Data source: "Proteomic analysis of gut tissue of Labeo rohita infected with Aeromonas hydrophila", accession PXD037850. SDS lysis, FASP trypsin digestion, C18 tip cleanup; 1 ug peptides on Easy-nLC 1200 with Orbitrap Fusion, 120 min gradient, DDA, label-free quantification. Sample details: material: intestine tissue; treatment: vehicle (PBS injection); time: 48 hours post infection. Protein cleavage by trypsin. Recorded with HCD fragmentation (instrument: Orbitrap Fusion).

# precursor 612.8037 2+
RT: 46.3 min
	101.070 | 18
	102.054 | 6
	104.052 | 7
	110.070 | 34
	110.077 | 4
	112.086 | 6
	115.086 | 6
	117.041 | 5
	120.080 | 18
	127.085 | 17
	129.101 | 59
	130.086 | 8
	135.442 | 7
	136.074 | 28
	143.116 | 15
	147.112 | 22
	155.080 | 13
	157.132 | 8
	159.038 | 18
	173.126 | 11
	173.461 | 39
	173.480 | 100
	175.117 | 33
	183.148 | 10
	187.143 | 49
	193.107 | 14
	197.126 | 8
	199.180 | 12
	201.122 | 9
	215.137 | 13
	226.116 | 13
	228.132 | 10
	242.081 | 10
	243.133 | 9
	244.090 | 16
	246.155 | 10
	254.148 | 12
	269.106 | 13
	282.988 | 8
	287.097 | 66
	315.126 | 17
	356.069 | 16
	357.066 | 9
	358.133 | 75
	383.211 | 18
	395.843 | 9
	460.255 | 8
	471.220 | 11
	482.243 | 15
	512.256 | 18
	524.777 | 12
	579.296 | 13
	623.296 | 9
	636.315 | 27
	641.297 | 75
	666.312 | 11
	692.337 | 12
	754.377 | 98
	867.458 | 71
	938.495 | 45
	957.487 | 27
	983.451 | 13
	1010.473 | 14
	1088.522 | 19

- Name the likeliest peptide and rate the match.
  [+43.0058]-DQALIEEHAR (0.85)

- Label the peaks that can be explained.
  101.070 is immonium Q, 102.054 is immonium E, 110.070 is immonium H, 112.086 is immonium R-NH3, 159.038 is b1, 175.117 is y1, 215.137 is internal IE-CO, 243.133 is internal IE, 246.155 is y2, 287.097 is b2, 358.133 is b3, 383.211 is y3, 471.220 is b4, 512.256 is y4, 524.777 is y9-H2O^2, 641.297 is y5, 754.377 is y6, 867.458 is y7, 938.495 is y8

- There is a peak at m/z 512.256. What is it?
  mz=512.256; ion=y4; description=the last 4 residues (EHAR), charge 1+